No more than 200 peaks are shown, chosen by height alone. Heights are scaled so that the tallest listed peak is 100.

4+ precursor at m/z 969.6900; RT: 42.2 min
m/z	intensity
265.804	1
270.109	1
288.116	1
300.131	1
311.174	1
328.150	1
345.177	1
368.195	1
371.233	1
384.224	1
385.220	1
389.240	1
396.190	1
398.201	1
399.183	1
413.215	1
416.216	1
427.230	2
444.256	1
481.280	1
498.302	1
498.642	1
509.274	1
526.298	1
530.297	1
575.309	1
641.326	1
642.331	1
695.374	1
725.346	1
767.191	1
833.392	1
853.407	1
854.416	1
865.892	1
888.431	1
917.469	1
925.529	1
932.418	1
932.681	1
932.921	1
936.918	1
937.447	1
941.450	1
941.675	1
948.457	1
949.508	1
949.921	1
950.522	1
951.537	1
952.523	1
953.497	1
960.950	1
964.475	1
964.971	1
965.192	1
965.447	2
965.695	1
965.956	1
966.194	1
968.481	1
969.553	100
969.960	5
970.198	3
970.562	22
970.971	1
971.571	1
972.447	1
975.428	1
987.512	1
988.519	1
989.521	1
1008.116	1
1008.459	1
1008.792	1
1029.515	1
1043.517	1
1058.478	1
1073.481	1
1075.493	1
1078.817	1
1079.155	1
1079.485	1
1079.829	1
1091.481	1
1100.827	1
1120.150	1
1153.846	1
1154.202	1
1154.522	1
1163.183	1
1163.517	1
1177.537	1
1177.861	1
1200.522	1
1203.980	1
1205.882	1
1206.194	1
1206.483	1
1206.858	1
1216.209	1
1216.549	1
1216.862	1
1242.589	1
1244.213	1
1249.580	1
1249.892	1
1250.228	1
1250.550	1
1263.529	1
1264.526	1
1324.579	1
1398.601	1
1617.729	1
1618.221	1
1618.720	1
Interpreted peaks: 328.150 [b3-NH3] | 345.177 [b3] | 371.233 [y3-H2O] | 389.240 [y3] | 398.201 [b4-H2O] | 399.183 [b4-NH3] | 416.216 [b4] | 575.309 [y5] | 641.326 [b6] | 642.331 [b6 isotope] | 725.346 [b13-H2O++] | 833.392 [y7] | 853.407 [b8] | 854.416 [b8 isotope] | 932.418 [y23+++] | 965.192 [p-NH3++++] | 965.447 [p-NH3++++ isotope] | 965.695 [p-NH3++++ 2nd isotope] | 1008.116 [y25+++] | 1008.459 [y25+++ isotope] | 1008.792 [y25+++ 2nd isotope] | 1073.481 [y9-H2O] | 1075.493 [y18++] | 1078.817 [y27+++] | 1079.155 [y27+++ isotope] | 1079.485 [y27+++ 2nd isotope] | 1091.481 [y9] | 1100.827 [b28+++] | 1153.846 [y29+++] | 1177.537 [y30+++] | 1177.861 [y30+++ isotope] | 1205.882 [b31+++] | 1206.483 [y10] | 1242.589 [b21++] | 1249.580 [y32+++] | 1263.529 [y11] | 1264.526 [y11 isotope] | 1324.579 [y22-H2O++] | 1617.729 [y27++] | 1618.221 [y27++ isotope] | 1618.720 [y27++ 2nd isotope]
Rank 1: KTDAPQPDVKEEEEEKEEEKDKGDEEEEGEEKL at M+1 - very likely, 90%
PTMs: none
Protein: Calnexin (CANX, P27824)
Residues: 516-548
Organism: Homo sapiens
Measured neutral mass: 3874.731 Da (M+1 peak)

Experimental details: This sample is of Homo sapiens origin. Conditions of this sample: material: colon mucosa biopsy (sigmoid); clinical group: ulcerative colitis (non-inflamed tissue); method: nanoLC C18, Q Exactive Plus, positive DDA, label-free. How were the ions fragmented? By HCD.